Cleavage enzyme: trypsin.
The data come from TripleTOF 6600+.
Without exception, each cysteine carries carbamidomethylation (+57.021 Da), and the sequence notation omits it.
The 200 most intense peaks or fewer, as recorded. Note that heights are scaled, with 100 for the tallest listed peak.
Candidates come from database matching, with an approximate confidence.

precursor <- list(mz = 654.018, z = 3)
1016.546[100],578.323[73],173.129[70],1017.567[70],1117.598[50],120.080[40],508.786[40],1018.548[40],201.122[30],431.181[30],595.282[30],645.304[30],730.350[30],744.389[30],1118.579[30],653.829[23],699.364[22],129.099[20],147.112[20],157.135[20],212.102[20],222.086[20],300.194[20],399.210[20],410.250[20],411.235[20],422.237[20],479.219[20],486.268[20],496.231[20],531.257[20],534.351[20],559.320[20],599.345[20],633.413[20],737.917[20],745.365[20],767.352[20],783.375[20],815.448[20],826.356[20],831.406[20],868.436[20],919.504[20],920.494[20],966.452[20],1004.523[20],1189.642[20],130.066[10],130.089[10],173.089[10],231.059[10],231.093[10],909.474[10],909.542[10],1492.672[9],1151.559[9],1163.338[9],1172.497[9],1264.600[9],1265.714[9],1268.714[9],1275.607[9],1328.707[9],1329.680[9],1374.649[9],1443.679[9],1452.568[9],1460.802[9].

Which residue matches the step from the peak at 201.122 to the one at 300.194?
A gap of 99.072 fits valine (V), residue mass 99.068.

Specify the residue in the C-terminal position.
K (lysine).

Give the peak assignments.
y1 (147.112), y3 (422.237), y5 (578.323), y8 (919.504), y9 (1016.546), y9^2 (508.786), y10 (1117.598), b2 (201.122), b3 (300.194), b7 (730.350), y1-NH3 (130.089), y12-NH3 (1328.707), y13-NH3 (1443.679), a2 (173.129), Imm-F (120.080)

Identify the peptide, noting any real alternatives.
SIVSLDDITPNNIGVFQK [almost certain]

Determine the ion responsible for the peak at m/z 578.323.
The peak at m/z 578.323 is the ion y5, which here means the last 5 residues (GVFQK), charge 1+.

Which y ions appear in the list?
y1, y3, y5, y8, y9 and y10.

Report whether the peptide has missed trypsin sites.
No missed sites.

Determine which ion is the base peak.
The m/z 1016.546 peak is y9, meaning the last 9 residues (PNNIGVFQK), charge 1+.